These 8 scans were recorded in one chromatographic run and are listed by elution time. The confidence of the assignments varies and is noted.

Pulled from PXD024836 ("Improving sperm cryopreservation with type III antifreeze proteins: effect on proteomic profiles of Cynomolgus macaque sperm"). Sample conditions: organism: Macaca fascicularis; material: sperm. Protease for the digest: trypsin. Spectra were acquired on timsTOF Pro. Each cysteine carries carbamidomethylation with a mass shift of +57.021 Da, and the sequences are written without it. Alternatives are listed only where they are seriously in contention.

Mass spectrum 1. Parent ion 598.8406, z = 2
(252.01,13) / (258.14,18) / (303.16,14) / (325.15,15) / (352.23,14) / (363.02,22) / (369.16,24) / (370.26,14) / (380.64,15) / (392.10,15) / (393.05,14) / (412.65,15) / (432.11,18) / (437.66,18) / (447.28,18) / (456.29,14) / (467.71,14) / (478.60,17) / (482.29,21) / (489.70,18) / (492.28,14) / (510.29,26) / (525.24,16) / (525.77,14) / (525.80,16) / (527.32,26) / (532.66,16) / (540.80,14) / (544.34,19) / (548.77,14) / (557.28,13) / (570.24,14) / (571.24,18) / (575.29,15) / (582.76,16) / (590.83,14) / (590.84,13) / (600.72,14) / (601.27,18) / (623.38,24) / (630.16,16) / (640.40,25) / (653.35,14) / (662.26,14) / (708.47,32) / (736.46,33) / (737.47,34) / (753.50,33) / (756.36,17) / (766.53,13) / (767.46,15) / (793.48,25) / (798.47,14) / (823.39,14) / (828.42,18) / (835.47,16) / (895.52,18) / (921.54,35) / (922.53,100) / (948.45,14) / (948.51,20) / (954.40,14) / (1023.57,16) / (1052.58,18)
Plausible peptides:
  RLVSALIGE(-18.01)EK (0.65)
  RLVSALIGEE(-18.01)K (0.05)
  anything else (0.30)
Same sequence; the site is what is uncertain.
Neutral mass: 1195.667 Da
Labelled peaks (top candidate): 258.14 [y2-H2O], 352.23 [b3-NH3], 456.29 [b4], 510.29 [b5-NH3], 525.80 [b10++], 527.32 [b5], 557.28 [y5], 623.38 [b6-NH3], 640.40 [b6], 653.35 [y6-NH3], 736.46 [b7-NH3], 753.50 [b7], 793.48 [b8-NH3], 828.42 [y8], 921.54 [b9], 1023.57 [y10-NH3]

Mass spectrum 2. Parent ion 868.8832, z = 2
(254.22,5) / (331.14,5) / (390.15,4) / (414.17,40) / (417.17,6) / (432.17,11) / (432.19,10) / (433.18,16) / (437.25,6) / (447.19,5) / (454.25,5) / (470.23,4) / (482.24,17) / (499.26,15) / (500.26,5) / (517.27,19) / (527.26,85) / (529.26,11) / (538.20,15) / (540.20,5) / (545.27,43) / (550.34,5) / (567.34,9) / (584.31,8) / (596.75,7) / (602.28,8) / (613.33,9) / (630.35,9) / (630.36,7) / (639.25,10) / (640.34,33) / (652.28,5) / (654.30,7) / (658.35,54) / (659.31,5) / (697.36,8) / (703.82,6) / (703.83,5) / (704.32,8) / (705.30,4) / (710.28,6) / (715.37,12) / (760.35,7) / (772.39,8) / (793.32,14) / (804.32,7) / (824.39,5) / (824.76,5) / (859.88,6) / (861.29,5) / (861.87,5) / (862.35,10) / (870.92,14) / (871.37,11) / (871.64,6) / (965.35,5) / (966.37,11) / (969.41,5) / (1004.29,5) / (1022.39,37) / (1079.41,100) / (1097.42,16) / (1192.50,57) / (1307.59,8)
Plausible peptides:
  GCITIIGGGDT(-18.01)ATCCAK (0.85)
  anything else (0.15)
Molecular formula: C69H117N21O25S3; Neutral mass: 1735.752 Da
Labelled peaks: 331.14 [b3], 414.17 [b4-H2O], 432.19 [b4], 517.27 [a5], 527.26 [b5-H2O], 538.20 [y4], 540.20 [y11++], 545.27 [b5], 596.75 [y12++], 639.25 [y5], 640.34 [b6-H2O], 658.35 [b6], 697.36 [b7-H2O], 703.82 [y14++], 704.32 [y14++ isotope], 710.28 [y6], 715.37 [b7], 760.35 [y15++], 772.39 [b8], 793.32 [y7], 859.88 [prec-H2O++], 1022.39 [y10], 1079.41 [y11], 1192.50 [y12]

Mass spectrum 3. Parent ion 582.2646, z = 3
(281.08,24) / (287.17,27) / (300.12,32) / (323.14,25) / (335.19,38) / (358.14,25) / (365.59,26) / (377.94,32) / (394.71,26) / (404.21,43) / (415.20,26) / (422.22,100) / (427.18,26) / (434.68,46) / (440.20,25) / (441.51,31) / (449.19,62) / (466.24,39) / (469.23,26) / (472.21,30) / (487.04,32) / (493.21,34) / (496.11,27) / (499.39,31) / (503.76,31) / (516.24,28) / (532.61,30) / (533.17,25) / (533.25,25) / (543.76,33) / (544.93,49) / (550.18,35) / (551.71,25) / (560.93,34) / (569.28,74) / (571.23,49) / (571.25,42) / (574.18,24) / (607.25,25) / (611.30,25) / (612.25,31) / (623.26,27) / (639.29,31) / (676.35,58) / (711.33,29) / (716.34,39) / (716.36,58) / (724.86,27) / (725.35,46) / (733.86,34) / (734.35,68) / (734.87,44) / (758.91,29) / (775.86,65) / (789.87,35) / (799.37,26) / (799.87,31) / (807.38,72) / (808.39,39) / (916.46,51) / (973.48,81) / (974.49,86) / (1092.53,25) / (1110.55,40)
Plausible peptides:
  MM(+15.99)DLQHGSLFFSTSK (0.50)
  M(+15.99)MDLQHGSLFFSTSK (0.50)
Same sequence; the site is what is uncertain.
Neutral mass: 1743.772 Da
Labelled peaks (top candidate): 323.14 [int(QHG)], 335.19 [y3], 404.21 [y4-H2O], 422.22 [y4], 560.93 [prec-CH4SO+++], 569.28 [y5], 611.30 [y11-NH3++], 676.35 [y12++], 716.36 [y6], 724.86 [y13-H2O++], 725.35 [y13-NH3++], 733.86 [y13++], 807.38 [y14++], 916.46 [y8], 973.48 [y9], 974.49 [y9 isotope], 1092.53 [y10-H2O], 1110.55 [y10]

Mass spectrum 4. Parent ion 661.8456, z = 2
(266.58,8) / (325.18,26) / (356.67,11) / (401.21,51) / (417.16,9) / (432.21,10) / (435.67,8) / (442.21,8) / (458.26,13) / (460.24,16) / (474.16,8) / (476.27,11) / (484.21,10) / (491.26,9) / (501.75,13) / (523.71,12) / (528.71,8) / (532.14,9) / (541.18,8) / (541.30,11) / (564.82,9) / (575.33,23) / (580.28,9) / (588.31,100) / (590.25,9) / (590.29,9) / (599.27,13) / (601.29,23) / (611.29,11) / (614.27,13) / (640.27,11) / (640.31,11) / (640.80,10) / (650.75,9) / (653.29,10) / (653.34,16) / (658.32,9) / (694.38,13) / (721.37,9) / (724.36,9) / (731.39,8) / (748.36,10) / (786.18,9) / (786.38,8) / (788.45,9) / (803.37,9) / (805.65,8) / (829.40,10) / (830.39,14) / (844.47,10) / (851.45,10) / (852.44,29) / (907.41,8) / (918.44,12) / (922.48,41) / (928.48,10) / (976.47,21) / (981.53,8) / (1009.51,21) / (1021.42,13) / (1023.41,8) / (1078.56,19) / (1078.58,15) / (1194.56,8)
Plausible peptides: none found
Neutral mass: 1321.677 Da

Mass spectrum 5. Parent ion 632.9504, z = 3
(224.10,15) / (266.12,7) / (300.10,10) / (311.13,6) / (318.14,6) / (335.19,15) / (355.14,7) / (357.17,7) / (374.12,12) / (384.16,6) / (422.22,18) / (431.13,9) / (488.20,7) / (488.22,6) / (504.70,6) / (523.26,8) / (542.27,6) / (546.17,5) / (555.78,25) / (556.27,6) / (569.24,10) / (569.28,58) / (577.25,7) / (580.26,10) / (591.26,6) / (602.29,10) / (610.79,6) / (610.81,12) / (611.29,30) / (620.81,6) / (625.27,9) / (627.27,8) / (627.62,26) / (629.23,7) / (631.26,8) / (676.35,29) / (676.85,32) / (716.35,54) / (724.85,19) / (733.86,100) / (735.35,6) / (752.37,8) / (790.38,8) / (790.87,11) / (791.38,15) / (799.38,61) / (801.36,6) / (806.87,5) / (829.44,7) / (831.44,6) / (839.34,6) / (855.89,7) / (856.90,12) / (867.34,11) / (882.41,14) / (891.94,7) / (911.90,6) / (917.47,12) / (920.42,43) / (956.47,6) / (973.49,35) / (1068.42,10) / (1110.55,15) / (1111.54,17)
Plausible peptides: not identified
Neutral mass: 1895.829 Da

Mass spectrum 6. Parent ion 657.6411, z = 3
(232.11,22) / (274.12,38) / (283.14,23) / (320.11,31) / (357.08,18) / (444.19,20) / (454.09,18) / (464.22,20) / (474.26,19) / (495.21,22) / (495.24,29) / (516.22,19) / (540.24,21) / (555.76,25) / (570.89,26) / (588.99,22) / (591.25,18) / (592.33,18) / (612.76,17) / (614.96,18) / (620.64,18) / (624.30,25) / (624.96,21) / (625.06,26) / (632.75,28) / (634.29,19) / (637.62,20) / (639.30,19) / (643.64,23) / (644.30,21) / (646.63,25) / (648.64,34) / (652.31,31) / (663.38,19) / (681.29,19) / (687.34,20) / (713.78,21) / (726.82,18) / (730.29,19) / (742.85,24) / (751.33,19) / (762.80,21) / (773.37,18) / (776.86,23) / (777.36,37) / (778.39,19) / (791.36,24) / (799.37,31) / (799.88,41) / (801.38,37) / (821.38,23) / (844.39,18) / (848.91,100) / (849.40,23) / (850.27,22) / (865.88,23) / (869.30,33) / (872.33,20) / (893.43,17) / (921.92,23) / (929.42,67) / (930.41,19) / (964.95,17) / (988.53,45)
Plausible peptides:
  ICVN(+0.98)GDDAHPLWKWMK (0.30)
  ICVNGDDAHPLWKWMK selected as M+1 (0.05)
  anything else (0.65)
Either deamidation, or the instrument picked a heavier isotope.
Neutral mass: 1969.901 Da
Labelled peaks (top candidate): 274.12 [b2], 464.22 [y3], 592.33 [y4], 681.29 [b12-H2O++], 778.39 [y5], 791.36 [y13-NH3++], 799.88 [y13++], 849.40 [y14++], 929.42 [y15++], 988.53 [y7]

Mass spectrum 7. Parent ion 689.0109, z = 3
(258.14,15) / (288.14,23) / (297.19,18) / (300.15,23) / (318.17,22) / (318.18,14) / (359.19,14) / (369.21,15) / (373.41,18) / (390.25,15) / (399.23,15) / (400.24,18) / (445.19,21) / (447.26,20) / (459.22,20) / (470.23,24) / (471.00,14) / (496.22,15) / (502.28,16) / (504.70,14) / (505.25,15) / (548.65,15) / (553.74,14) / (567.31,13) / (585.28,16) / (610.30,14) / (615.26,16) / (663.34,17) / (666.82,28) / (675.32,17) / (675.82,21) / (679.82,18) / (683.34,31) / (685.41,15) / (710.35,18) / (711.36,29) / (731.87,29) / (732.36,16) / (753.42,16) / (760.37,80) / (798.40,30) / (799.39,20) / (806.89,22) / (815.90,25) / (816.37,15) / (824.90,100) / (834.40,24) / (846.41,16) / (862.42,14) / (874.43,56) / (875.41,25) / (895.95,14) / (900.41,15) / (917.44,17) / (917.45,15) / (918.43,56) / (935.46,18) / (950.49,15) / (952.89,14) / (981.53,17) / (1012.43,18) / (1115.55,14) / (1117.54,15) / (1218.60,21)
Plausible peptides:
  FGIVEGLMTT(-18.01)VHSYTATQK (0.70)
  FGIVEGLMT(-18.01)TVHSYTATQK (0.10)
  anything else (0.20)
Same sequence; the site is what is uncertain.
Neutral mass: 2064.011 Da
Labelled peaks (top candidate): 258.14 [y2-NH3], 300.15 [int(EGL)], 318.18 [b3], 359.19 [y3-NH3], 399.23 [b4-H2O], 447.26 [y4], 459.22 [y8-H2O++], 666.82 [y12-NH3++], 675.32 [y12++], 675.82 [y12++ isotope], 683.34 [prec-NH3+++], 711.36 [y6], 731.87 [y13++], 760.37 [y14++], 798.40 [y7], 815.90 [y15-H2O++], 816.37 [y15-NH3++], 824.90 [y15++], 874.43 [y16++], 895.95 [b17++], 917.45 [y8-H2O], 918.43 [y8-NH3], 935.46 [y8], 950.49 [y18-H2O++], 1117.54 [y10], 1218.60 [y11]

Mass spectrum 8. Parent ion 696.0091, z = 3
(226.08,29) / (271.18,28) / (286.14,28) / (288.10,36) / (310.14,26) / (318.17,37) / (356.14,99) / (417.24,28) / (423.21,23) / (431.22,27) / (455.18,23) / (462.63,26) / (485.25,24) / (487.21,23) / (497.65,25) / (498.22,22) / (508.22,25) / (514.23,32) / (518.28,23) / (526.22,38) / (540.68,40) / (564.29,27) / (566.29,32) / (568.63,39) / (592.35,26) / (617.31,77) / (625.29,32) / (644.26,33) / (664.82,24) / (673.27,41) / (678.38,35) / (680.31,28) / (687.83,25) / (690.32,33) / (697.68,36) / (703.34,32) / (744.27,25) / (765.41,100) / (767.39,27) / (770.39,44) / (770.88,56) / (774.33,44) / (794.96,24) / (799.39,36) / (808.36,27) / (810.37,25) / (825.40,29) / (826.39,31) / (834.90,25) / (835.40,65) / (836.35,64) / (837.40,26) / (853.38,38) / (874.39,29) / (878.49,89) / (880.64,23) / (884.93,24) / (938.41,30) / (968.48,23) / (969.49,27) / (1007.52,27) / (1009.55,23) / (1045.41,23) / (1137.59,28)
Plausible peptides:
  GENK(+43.01)AFYPEEISSMVLTK (0.25)
  (+43.01)-GENKAFYPEEISSMVLTK (0.10)
  anything else (0.65)
Same sequence; the site is what is uncertain.
Neutral mass: 2085.005 Da
Labelled peaks (top candidate): 455.18 [b4-NH3], 526.22 [b5-NH3], 617.31 [y11++], 673.27 [b6-NH3], 678.38 [y6], 690.32 [b6], 765.41 [y7], 799.39 [y14-NH3++], 836.35 [b7-NH3], 853.38 [b7], 878.49 [y8], 884.93 [y15-NH3++], 1007.52 [y9]